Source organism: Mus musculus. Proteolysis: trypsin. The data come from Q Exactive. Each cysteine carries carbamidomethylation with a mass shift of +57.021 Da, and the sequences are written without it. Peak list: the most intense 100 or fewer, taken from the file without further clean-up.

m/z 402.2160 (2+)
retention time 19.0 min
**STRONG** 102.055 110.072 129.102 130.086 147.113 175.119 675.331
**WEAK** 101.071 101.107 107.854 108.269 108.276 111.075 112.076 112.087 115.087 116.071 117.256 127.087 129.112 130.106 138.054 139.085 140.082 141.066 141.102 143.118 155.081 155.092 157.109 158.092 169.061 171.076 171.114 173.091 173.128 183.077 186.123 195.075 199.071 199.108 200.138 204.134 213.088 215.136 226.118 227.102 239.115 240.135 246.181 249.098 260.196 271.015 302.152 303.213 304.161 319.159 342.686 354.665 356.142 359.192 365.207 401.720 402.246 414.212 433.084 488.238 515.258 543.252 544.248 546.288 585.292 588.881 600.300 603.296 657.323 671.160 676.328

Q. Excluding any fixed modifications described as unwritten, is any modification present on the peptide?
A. None.

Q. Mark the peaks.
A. 147.113: y1 +K, 204.134: y2 +G, 319.159: y3 +D, 675.331: y7, 186.123: b2 +KG, 600.300: b6, 657.323: b7 +G, 129.102: y1-H2O, 130.086: y1-NH3, 226.118: b3-NH3, 101.107: a1, 102.055: imm. E, 130.106: y1-H2O M+1, 676.328: y7 M+1

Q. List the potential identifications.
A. KGGLEDGK (confidence 98%)

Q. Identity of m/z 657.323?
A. Identity of m/z 657.323: b7 - the first 7 residues (KGGLEDG), charge 1+.